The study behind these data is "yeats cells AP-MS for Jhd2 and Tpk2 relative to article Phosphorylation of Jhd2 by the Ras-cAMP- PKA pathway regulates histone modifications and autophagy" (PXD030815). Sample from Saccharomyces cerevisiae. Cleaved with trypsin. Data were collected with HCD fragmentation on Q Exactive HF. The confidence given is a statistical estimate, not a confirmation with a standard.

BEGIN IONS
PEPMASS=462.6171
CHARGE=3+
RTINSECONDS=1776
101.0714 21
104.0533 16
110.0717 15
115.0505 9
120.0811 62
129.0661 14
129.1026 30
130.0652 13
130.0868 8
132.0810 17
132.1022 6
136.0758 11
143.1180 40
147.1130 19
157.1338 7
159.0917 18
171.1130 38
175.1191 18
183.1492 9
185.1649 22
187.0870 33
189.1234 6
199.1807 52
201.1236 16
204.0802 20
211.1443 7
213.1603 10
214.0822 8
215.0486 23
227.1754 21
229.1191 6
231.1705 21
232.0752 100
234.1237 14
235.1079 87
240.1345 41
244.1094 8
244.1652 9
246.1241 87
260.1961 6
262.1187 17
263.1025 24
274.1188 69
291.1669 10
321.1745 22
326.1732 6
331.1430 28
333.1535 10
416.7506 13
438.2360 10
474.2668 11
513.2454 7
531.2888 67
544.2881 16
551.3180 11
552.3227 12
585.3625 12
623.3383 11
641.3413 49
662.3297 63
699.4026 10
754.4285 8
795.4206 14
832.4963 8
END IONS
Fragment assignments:
m/z 147.1130: y1
m/z 244.1652: y2
m/z 832.4963: y7
m/z 416.7506: y7++
m/z 474.2668: y8++
m/z 227.1754: b2
m/z 129.1026: y1-H2O
m/z 130.0868: y1-NH3
m/z 199.1807: a2
m/z 136.0758: immonium Y
Interpretation: LLVLDPTYVKPK [uncertain, 60%]; other [uncertain, 40%]
Measured neutral mass: 1384.829 Da